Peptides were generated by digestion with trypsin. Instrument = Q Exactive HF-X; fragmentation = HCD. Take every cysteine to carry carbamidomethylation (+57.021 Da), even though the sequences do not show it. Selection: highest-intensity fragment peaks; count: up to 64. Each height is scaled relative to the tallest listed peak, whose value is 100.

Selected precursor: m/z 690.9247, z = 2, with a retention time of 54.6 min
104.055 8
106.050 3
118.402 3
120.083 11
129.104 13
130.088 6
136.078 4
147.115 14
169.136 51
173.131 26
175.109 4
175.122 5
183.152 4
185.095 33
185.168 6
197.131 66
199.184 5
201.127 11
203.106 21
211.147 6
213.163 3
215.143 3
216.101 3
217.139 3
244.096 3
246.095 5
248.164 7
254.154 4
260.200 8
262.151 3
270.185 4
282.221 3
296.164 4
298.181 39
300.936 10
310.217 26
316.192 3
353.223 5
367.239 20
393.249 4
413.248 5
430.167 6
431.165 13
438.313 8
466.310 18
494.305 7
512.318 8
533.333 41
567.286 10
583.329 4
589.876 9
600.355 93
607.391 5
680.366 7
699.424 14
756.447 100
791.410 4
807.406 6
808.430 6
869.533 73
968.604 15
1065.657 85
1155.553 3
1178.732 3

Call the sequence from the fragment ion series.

In neutral form, the 2+ precursor at m/z 690.9247 has a mass of 1379.835 Da.

y ladder (C-terminus first), start = water + proton (19.018):
y1 175.122: +156.104 = R
y? 600.355: +425.233 = a gap that this step does not resolve
y? 699.424: +99.069 = V
y? 756.447: +57.023 = G
y? 869.533: +113.086 = L/I
y? 968.604: +99.071 = V
y? 1065.657: +97.053 = P
Mass difference, last y ion to MH+: 315.19 = a gap that this step does not resolve

b series, read from the N-terminus, beginning at a proton (1.007):
b2 203.106: +202.099 = possibly T + T
b3 316.192: +113.086 = L/I
b4 413.248: +97.056 = P
b5 512.318: +99.070 = V

That gives <202.099>LPVLGV<425.233>R; these steps do not settle the rest. Leu and Ile weigh the same, so both are written L.

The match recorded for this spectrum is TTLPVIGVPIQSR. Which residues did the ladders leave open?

TT weighs 202.095, for the gap of 202.099.
PIQS weighs 425.227, for the gap of 425.233.
The whole peptide comes to 1379.814 Da, against 1379.835 measured.

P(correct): 99%
Peaks accounted for: 756.45 is y(7), 600.36 is y(5), 1065.66 is y(10), 869.53 is y(8), 197.13 is internal-PV, 169.14 is internal-PV-CO, 533.33 is y(10)++, 298.18 is b(3)-H2O, 185.10 is b(2)-H2O, 310.22 is internal-LPV, 203.11 is b(2), 367.24 is internal-PVIG, 466.31 is internal-PVIGV, 968.60 is y(9), 699.42 is y(6), 589.88 is y(11)++, 512.32 is b(5), 494.31 is b(5)-H2O, 211.15 is internal-LP, 185.17 is internal-VI-CO, 175.12 is y(1), 413.25 is b(4), 607.39 is b(6)-H2O, 583.33 is y(5)-NH3, 270.19 is internal-VIG, 254.15 is internal-GVP, 175.11 is a(2), 183.15 is internal-LP-CO, 316.19 is b(3), 215.14 is internal-TL, 213.16 is internal-VI, 216.10 is internal-QS